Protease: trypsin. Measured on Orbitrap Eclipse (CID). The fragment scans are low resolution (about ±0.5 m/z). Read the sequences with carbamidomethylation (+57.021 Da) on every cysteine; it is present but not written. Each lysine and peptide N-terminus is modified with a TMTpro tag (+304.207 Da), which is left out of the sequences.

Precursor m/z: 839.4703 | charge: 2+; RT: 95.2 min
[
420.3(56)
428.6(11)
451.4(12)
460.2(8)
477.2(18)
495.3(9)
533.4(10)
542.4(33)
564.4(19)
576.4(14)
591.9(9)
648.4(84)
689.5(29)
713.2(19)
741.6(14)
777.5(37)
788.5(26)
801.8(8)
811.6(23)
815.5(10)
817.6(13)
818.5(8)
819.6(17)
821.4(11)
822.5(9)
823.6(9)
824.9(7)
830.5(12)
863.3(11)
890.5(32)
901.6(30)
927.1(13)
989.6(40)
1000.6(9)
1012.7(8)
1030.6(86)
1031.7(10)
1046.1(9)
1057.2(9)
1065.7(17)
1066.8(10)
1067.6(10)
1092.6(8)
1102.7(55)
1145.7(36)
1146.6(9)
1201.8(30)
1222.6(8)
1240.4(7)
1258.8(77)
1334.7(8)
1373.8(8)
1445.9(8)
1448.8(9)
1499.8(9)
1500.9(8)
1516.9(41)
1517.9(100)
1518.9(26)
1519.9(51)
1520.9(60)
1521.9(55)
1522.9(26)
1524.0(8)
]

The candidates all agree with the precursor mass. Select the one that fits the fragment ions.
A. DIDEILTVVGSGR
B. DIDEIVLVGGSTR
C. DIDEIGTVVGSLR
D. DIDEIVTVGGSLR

DIDEIVLVGGSTR, choice B. b and y ions matched to peaks: 11 for A, 17 for B, 11 for C and 13 for D.

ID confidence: high
Marked peaks: y5 (477.2), y6 (576.4), y7 (689.5), y8 (788.5), y9 (901.6), y9²⁺ (451.4), y10 (1030.6), y11 (1145.7), y12 (1258.8), b2 (533.4), b3 (648.4), b4 (777.5), b5 (890.5), b6 (989.6), b7 (1102.7), b8 (1201.8), y5-NH3 (460.2), y10-H2O (1012.7), y4 or b1 (420.3), precursor-H2O²⁺ (830.5), y10+i (1031.7), y11+i (1146.6)